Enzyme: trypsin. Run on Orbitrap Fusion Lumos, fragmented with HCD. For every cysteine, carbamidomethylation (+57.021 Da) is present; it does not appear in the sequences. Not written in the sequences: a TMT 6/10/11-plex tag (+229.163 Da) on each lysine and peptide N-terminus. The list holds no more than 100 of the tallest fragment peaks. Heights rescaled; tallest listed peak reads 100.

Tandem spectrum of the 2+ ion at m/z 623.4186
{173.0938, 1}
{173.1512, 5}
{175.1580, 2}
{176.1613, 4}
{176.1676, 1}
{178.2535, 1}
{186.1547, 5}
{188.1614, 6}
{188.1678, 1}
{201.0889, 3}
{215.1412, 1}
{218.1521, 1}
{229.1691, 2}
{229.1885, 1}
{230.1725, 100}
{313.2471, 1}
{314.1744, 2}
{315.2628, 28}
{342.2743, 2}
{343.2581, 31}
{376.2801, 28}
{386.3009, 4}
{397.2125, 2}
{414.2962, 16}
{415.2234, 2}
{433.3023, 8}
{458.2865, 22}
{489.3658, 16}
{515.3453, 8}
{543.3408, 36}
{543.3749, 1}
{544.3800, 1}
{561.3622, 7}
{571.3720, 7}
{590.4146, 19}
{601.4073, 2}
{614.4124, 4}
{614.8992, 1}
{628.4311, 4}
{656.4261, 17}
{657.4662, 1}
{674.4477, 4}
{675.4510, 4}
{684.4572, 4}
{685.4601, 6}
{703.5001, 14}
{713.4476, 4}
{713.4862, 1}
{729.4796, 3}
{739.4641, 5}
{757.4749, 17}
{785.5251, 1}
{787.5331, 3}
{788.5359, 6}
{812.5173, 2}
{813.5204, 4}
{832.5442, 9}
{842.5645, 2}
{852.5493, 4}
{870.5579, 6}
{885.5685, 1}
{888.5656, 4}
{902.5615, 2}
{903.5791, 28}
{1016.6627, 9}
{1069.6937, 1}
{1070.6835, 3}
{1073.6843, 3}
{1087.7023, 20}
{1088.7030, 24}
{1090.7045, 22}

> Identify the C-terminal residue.
K, that is, lysine.

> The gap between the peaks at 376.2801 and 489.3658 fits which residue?
Measured gap 113.0857 versus residue mass 113.0841: a match to leucine or isoleucine (L/I).

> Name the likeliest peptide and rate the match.
IAELTLK (99%)

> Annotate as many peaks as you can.
| m/z | ion |
|---|---|
| 376.2801 | y1 |
| 489.3658 | y2 |
| 590.4146 | y3 |
| 703.5001 | y4 |
| 832.5442 | y5 |
| 903.5791 | y6 |
| 343.2581 | b1 |
| 414.2962 | b2 |
| 543.3408 | b3 |
| 656.4261 | b4 |
| 757.4749 | b5 |
| 870.5579 | b6 |
| 885.5685 | y6-H2O |
| 739.4641 | b5-H2O |
| 852.5493 | b6-H2O |
| 315.2628 | a1 |
| 386.3009 | a2 |
| 515.3453 | a3 |
| 628.4311 | a4 |
| 729.4796 | a5 |
| 842.5645 | a6 |
| 614.4124 | precursor-H2O^2 |
| 173.0938 | int AE-CO |
| 201.0889 | int AE |
| 215.1412 | int LT |
| 314.1744 | int AEL |
| 415.2234 | int AELT |
| 230.1725 | whole tag |
Probable co-eluting peptide: IDLLQGK, charge 2, m/z 622.91; its peaks: y2 433.3023, b2 458.2865, y3 561.3622, b3 571.3720, y4 674.4477, b4 684.4572, y5 787.5331, b5 812.5173, y6 902.5615